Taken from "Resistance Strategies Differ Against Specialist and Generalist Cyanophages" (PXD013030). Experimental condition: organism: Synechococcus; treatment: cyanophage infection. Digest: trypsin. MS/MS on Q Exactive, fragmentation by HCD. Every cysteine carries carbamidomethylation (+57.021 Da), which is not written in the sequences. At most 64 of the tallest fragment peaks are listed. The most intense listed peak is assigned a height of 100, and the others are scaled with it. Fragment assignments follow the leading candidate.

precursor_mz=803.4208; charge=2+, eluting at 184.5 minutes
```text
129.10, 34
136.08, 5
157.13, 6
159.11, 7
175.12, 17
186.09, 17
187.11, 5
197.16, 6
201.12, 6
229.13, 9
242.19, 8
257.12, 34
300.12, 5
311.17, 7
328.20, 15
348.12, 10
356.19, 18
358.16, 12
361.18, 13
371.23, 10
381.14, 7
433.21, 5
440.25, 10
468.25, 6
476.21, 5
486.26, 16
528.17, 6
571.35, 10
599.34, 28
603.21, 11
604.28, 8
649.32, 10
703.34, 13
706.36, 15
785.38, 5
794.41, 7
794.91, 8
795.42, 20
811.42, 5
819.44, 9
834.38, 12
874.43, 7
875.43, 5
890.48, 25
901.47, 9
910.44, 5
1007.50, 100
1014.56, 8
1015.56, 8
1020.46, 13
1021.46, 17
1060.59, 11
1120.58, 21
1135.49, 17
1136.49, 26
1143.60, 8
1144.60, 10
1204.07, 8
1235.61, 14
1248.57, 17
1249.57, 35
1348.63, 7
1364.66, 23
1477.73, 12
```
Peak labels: 175.12 is y1 +R; 795.42 is y7; 910.44 is y8 +D; 1007.50 is y9 +P; 1120.58 is y10 +L; 1235.61 is y11 +D; 1364.66 is y12 +E; 1477.73 is y13 +L; 242.19 is b2 +KL; 371.23 is b3 +E; 486.26 is b4 +D; 599.34 is b5 +L; 811.42 is b7 +PD; 468.25 is b4-H2O; 571.35 is a5; 794.41 is precursor-H2O 2+; 794.91 is precursor-NH3 2+; 358.16 is internal LED; 136.08 is imm(Y)
Matches:
1) KLEDLPDAAMAYLR: firm
Modified residues: none | Molecular formula: C71H116N18O22S | Calculated monoisotopic mass: 1604.8232 Da | Mass error: +2.4 ppm | Explained intensity: 38% | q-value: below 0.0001 | Observed mass: 1604.827 Da | Residues the ladder does not order: A8-L13
Likely also present: GGAAVLDWMVQDGER (2+, m/z 802.38): 186.09 is b3; 257.12 is b4; 356.19 is b5; 361.18 is y3; 476.21 is y4; 703.34 is y6; 834.38 is y7; 1020.46 is y8; 1135.49 is y9; 1248.57 is y10